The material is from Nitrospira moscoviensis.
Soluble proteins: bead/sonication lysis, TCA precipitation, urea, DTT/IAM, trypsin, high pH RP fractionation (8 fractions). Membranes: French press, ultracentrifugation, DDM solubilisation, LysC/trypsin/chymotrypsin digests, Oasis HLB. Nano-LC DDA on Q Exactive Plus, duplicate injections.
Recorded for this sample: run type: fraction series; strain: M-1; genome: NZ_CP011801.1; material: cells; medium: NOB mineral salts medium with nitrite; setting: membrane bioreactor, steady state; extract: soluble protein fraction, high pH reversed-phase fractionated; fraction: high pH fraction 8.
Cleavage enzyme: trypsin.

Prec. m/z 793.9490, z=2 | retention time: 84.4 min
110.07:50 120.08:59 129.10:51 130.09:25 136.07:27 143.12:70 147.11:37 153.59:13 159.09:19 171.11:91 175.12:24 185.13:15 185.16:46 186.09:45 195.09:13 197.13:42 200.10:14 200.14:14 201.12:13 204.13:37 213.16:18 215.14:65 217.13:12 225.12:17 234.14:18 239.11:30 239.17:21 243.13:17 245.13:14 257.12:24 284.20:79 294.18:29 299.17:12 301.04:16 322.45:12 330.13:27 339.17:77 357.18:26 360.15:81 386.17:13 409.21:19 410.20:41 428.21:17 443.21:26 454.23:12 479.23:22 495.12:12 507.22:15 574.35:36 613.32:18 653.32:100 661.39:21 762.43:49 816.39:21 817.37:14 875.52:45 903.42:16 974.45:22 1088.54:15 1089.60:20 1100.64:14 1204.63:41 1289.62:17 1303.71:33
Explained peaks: {"y(1)-18": 129.10, "y(1)-17": 130.09, "a(2)": 143.12, "y(1)": 147.11, "b(2)": 171.11, "b(3)": 284.20, "internal-VDD": 330.13, "internal-IVDD": 443.21, "y(6)": 574.35, "b(6)": 613.32, "y(7)": 661.39, "y(8)": 762.43, "y(9)": 875.52, "y(11)": 1089.60, "y(12)": 1204.63, "y(13)": 1303.71}
Hits:
- AVIVDDVLTSGGSLLK (0.99)
Monoisotopic mass: 1585.8927 Da
Mass error: -5.8 ppm
Explained intensity: 34%
Cleavages seen: 10 of 15
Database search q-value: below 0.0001
Protein match: Orotate phosphoribosyltransferase (pyrE, A0A0K2G6V4)
Protein positions: 121-136
Organism: Nitrospira moscoviensis
Observed mass: 1585.883 Da
Residues whose order the peaks leave open: A1-V2, G11-L15
Apparently also in the isolation window: EINAALASYPFDFK, charge 2, m/z 793.40; its peaks: b(2) 243.13, y(2) 294.18, b(3) 357.18, y(3) 409.21, b(4) 428.21, y(5) 653.32, y(6) 816.39, y(7) 903.42, y(8) 974.45